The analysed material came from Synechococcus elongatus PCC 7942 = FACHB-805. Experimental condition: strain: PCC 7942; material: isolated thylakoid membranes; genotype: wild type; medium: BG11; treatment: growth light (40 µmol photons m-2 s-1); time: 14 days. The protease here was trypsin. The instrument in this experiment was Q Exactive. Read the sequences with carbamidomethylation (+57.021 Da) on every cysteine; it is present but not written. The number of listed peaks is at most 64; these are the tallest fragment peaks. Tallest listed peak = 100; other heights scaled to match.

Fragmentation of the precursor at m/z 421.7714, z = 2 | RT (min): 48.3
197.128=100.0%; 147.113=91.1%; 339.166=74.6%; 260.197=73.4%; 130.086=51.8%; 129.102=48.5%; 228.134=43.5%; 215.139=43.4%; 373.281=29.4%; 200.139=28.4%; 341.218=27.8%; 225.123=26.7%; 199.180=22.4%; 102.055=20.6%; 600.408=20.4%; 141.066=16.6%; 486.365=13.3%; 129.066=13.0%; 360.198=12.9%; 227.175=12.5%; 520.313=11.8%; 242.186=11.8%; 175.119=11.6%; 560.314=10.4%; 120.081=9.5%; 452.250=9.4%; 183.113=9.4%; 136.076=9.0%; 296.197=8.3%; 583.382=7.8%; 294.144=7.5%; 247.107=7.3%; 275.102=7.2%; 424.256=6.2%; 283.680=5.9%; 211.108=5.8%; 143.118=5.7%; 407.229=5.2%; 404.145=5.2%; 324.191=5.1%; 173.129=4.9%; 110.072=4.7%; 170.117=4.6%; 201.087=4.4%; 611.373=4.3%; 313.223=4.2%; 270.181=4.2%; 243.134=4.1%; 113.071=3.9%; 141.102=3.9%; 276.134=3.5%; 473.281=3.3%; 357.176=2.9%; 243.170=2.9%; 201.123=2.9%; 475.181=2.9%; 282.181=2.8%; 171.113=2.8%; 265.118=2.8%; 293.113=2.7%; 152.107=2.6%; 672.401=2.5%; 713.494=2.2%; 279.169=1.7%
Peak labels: y1 +K 147.11, y2 +L 260.20, y3 +I 373.28, y4 +L 486.37, y5 +N 600.41, y6 +L 713.49, b2 +EL 243.13, b3 +N 357.18, y1-H2O 129.10, y1-NH3 130.09, y2-H2O 242.19, y2-NH3 243.17, y5-NH3 583.38, b2-H2O 225.12, b3-H2O 339.17, b4-H2O 452.25, a1 102.06, a2 215.14, int LI-CO 199.18, int LN-CO 200.14, int LI 227.18, int LN 228.13, int LNL 341.22
Putative peptide: ELNLILK, 99%
Mods: none
Molecular formula: C39H71N9O11
Explained intensity: 66%
Backbone bonds with an ion: 6 of 6
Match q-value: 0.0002
Observed mass: 841.528 Da
Order taken from the database: none